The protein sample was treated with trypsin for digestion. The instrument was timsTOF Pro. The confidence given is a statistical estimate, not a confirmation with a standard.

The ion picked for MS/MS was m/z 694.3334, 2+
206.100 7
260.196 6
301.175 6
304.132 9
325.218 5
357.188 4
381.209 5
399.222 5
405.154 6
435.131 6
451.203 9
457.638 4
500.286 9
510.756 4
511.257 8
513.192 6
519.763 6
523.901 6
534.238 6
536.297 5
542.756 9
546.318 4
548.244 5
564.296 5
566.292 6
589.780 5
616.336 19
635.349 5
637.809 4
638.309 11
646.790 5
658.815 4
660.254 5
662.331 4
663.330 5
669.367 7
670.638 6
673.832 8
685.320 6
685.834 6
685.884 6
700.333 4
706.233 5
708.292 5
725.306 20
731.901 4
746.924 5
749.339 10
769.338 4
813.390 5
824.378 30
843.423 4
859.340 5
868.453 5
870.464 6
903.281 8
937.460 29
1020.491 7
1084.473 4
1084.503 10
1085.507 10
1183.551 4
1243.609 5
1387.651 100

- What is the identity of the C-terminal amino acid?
  Lysine (K)

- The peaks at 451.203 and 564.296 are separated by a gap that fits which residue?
  gap=113.093; residue=leucine or isoleucine (L/I); residue mass=113.084

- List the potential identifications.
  {"FGVM[Oxidation]LVNDDSFK": 0.99}

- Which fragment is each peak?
  internal-GVM[Oxidation] at 304.132; y3 at 381.209; b4 at 451.203; b5-CH4SO at 500.286; y9-CH4SO^2 at 510.756; y9-NH3^2 at 534.238; y9^2 at 542.756; b5 at 564.296; parent-CH4SO^2 at 662.331; parent-H2O^2 at 685.320; y6-NH3 at 708.292; y6 at 725.306; y7 at 824.378; y8 at 937.460; y9 at 1084.503; y9 iso1 at 1085.507; y10 at 1183.551; parent at 1387.651

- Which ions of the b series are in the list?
  b4 and b5.

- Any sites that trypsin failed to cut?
  The peptide contains none.

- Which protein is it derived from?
  Susd and RagB outer membrane lipoprotein (SAMN05444388_10227, A0A1M5IBB6), residues 252 to 263.